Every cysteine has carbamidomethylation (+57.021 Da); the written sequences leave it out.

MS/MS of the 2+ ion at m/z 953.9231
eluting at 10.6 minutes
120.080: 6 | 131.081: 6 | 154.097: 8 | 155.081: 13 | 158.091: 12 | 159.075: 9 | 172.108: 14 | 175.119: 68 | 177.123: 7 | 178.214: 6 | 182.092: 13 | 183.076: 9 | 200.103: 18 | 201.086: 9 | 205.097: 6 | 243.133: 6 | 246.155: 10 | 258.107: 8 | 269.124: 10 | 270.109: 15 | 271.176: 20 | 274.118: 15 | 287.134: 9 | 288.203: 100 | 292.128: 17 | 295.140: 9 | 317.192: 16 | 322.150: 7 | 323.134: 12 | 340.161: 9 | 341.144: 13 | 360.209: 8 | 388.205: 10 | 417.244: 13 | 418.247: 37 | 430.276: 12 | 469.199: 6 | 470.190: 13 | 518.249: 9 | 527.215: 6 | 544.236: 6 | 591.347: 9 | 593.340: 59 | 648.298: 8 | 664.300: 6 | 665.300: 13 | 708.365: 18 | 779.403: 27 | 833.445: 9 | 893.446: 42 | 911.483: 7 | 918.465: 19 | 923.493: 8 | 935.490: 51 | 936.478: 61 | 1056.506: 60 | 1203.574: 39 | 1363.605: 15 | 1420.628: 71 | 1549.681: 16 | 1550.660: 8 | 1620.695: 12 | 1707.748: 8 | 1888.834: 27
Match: QASAEGCFYNADYLAAR
How sure: near certain, 99%
Mods: only the fixed ones | Chemical formula: C82H119N23O28S | Calculated monoisotopic mass: 1905.8316 Da | Mass error: +0.0 ppm | Explained intensity: 55% | Bond coverage: 15 of 16 | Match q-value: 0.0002 | Neutral mass: 1905.832 Da | Order taken from the database: Q1-A2
Peak identities:
1420.628  y12
175.119  y1
1056.506  y9
593.340  y5
893.446  y8
1203.574  y10
779.403  y7
708.365  y6
200.103  b2
1549.681  y13
317.192  y3
270.109  b3-NH3
1363.605  y11
172.108  a2
341.144  b4-NH3
182.092  b2-H2O
470.190  b5-NH3
1620.695  y14
158.091  y1-NH3
430.276  y4
246.155  y2
269.124  b3-H2O
340.161  b4-H2O
183.076  b2-NH3
159.075  internal-AS
201.086  internal-AE
287.134  b3
1707.748  y15
258.107  internal-AEG
469.199  b5-H2O
544.236  b6
120.080  imm. F
131.081  internal-AS-CO

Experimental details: Digestion enzyme: trypsin. Instrument of acquisition: Orbitrap Fusion Lumos.